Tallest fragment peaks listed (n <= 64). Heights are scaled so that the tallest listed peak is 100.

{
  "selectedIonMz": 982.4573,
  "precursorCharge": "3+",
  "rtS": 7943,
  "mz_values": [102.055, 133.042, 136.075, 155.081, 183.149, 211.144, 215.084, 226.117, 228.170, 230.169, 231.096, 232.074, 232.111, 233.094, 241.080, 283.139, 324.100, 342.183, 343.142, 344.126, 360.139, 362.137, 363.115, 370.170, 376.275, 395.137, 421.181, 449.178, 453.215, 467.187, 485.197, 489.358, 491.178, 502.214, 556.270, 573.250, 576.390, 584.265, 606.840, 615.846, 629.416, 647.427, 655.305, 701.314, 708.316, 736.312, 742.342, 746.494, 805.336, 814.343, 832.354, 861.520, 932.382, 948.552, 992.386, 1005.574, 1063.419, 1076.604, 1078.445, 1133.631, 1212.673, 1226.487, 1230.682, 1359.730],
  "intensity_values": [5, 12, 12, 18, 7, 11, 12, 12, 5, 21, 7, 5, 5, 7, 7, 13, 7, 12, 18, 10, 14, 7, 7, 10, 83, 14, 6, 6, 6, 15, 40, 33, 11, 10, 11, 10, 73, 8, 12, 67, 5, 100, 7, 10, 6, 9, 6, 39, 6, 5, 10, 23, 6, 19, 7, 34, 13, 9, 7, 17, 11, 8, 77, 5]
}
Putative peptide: MTEEPLMC[Carbamidomethyl]AYC[Carbamidomethyl]VTEPGAGSDVASIK[TMT6plex] - 99%
Chemical formula: C121[13C]4H202N29[15N]O43S4
Theoretical neutral mass: 2944.3529 Da
Matched intensity: 89%
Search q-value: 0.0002
Species: Felis catus
Measured neutral mass: 2944.350 Da
Order not fixed by the main ion series: M1-T2, P5-L6, C11-T13
Peak annotations: 647.43 (y4+) | 376.28 (y1+) | 1230.68 (y11+) | 576.39 (y3+) | 615.85 (y11++) | 485.20 (int PGAGSD) | 746.49 (y5+) | 1005.57 (y8+) | 489.36 (y2+) | 861.52 (y6+) | 230.17 (whole tag) | 948.55 (y7+) | 155.08 (int PG) | 1133.63 (y10+) | 360.14 (int TEE) | 395.14 (int C[Carbamidomethyl]AY) | 283.14 (int PGAG) | 1063.42 (b9+) | 215.08 (b2-H2O+) | 606.84 (y11-H2O++) | 342.18 (int PLM) | 226.12 (int PGA) | 136.08 (immonium Y) | 133.04 (immonium C(cam)) | 1212.67 (y11-H2O+) | 211.14 (int PL) | 491.18 (b4+) | 573.25 (int PLMC[Carbamidomethyl]A) | 344.13 (b3-H2O+) | 370.17 (int PGAGS) | 701.31 (b6+) | 832.35 (b7+) | 502.21 (int PLMC[Carbamidomethyl]) | 1076.60 (y9+) | 736.31 (int PLMC[Carbamidomethyl]AY) | 1226.49 (b10+) | 233.09 (b2+) | 231.10 (int TE) | 183.15 (int PL-CO) | 324.10 (int YC[Carbamidomethyl]) | 992.39 (b8+) | 362.14 (b3+) | 363.12 (int MC[Carbamidomethyl]A) | 629.42 (y4-H2O+) | 814.34 (b7-H2O+) | 1359.73 (y12+) | 232.07 (int C[Carbamidomethyl]A) | 102.06 (immonium E)

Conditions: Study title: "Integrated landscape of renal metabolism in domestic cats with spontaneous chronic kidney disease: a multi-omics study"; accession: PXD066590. Sample species: Felis catus. Conditions of this sample: material: kidney cortex. Protease for the digest: trypsin. Spectrometer: Orbitrap Fusion Lumos.